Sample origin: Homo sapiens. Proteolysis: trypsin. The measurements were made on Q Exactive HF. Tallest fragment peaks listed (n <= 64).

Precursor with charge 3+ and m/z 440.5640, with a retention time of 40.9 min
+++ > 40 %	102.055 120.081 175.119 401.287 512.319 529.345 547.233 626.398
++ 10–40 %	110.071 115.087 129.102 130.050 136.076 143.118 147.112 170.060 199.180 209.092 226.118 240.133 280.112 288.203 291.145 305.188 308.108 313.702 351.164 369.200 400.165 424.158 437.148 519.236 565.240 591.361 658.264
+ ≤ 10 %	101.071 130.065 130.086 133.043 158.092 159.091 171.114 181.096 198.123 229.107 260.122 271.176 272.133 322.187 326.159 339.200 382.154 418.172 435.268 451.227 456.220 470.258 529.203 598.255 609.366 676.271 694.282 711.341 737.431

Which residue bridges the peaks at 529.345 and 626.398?
Subtraction gives 97.053, which matches the residue mass of proline (P) (97.053).

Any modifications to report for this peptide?
Yes, as follows: carbamidomethylation on C3.

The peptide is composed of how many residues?
The peptide has 10 residues.

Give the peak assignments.
175.119 y1 +R, 288.203 y2 +L, 401.287 y3 +L, 529.345 y4 +Q, 626.398 y5 +P, 313.702 y5^2, 418.172 b3 +EKC[+57.0215], 565.240 b4 +F, 694.282 b5 +E, 158.092 y1-17, 271.176 y2-17, 512.319 y4-17, 609.366 y5-17, 305.188 y5-17^2, 737.431 y6-18, 240.133 b2-18, 400.165 b3-18, 547.233 b4-18, 676.271 b5-18, 102.055 a1, 198.123 internal PQ-28, 226.118 internal PQ, 280.112 internal C[+57.0215]F-28, 308.108 internal C[+57.0215]F, 339.200 internal PQL, 437.148 internal C[+57.0215]FE, 101.071 imm Q, 120.081 imm F, 133.043 imm C(cam)

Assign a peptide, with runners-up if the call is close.
EKC[+57.0215]FEPQLLR (almost certain)